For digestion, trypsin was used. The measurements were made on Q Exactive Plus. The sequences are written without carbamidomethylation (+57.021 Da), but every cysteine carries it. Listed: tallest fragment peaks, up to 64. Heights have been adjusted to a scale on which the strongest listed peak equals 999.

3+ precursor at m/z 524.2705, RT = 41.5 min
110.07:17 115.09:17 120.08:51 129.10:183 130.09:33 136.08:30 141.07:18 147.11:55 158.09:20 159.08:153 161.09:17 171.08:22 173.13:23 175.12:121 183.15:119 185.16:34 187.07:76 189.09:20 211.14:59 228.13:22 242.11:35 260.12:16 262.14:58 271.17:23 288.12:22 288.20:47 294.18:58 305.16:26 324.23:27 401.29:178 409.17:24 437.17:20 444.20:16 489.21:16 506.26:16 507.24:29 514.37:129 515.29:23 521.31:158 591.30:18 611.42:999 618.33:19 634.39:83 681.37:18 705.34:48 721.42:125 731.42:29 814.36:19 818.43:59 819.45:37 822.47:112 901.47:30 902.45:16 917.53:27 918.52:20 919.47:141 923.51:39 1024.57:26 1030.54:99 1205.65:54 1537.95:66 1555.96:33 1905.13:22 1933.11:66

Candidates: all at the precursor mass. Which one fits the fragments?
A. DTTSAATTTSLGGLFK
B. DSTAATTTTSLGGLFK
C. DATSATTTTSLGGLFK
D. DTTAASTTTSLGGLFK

C

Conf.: almost certain, 99%
Labelled peaks:
- immonium F, 120.08
- y1-H2O, 129.10
- y1-NH3, 130.09
- y1, 147.11
- a2, 159.08
- b2, 187.07
- internal-LGG, 228.13
- a3, 260.12
- b3, 288.12
- y2, 294.18
- y5, 521.31
- y6, 634.39
- y7, 721.42
- y8, 822.47
- y9, 923.51
- y10, 1024.57